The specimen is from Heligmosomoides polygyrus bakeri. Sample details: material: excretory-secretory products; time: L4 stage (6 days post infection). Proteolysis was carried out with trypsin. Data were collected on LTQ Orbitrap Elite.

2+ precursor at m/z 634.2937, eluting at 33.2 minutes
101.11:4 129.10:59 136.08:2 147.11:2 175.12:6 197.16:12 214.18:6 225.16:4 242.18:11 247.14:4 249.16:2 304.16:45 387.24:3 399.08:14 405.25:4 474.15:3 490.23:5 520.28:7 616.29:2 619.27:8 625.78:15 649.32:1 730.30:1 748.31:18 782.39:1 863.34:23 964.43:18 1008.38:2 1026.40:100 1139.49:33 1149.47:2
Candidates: {"KIYDEEADER": "99%"}
Modifications: none; Calculated mass: 1266.5728 Da; Mass error: +0.0 ppm; Explained intensity: 75%; Bond coverage: 8 of 9; Protein: Apyrase-3 (apy-3, G4WZX9); Protein positions: 243-252; Species: Heligmosomoides polygyrus; Residues whose order the peaks leave open: A7-D8
Fragment annotation: 175.12 = y(1); 304.16 = y(2); 490.23 = y(4); 619.27 = y(5); 748.31 = y(6); 863.34 = y(7); 1026.40 = y(8); 1139.49 = y(9); 242.18 = b(2); 405.25 = b(3); 520.28 = b(4); 649.32 = b(5); 964.43 = b(8); 730.30 = y(6)-H2O; 1008.38 = y(8)-H2O; 225.16 = b(2)-NH3; 387.24 = b(3)-H2O; 101.11 = a(1); 625.78 = precursor-NH3 2+; 136.08 = imm Y